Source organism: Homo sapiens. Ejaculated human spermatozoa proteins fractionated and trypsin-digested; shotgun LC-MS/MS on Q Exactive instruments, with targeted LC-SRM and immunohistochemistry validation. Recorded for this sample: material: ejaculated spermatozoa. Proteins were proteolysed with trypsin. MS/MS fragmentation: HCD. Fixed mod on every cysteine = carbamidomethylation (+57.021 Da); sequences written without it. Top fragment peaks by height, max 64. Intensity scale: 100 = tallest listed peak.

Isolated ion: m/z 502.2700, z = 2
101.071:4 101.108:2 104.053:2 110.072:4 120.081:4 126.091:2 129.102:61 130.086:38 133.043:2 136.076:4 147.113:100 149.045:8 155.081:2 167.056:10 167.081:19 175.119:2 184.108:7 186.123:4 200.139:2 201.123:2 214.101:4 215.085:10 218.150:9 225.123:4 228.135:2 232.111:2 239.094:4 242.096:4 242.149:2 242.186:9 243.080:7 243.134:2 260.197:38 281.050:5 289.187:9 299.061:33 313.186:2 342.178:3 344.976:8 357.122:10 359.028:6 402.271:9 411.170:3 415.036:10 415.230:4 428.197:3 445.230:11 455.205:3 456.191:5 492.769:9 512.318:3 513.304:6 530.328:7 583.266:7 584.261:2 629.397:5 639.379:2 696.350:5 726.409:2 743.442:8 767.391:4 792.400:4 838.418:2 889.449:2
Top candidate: QMNVQLAAK selected as M+1, good, 90%
Elemental formula: C42H75N13O13S | Share of listed intensity explained: 58% | Taxon: Homo sapiens | Observed mass: 1002.525 Da (M+1 peak)
Fragment annotation: a1 (101.071); immonium K (101.108); immonium M (104.053); y1-H2O (129.102); y1-NH3 (130.086); y1 (147.113); y2-H2O (200.139); y2-NH3 (201.123); y2 (218.150); internal-VQ (228.135); a2 (232.111); b2-H2O (242.096); internal-QL (242.149); b2-NH3 (243.080); y3 (289.187); internal-QLA (313.186); internal-NVQ (342.178); b3-NH3 (357.122); y4 (402.271); b4-H2O (455.205); b4-NH3 (456.191); prec-H2O(2+) (492.769); y5-NH3 (513.304); y5 (530.328); b5-H2O (583.266); y6 (629.397); b6-H2O (696.350); y7-NH3 (726.409); y7 (743.442); b7-H2O (767.391); b8-H2O (838.418)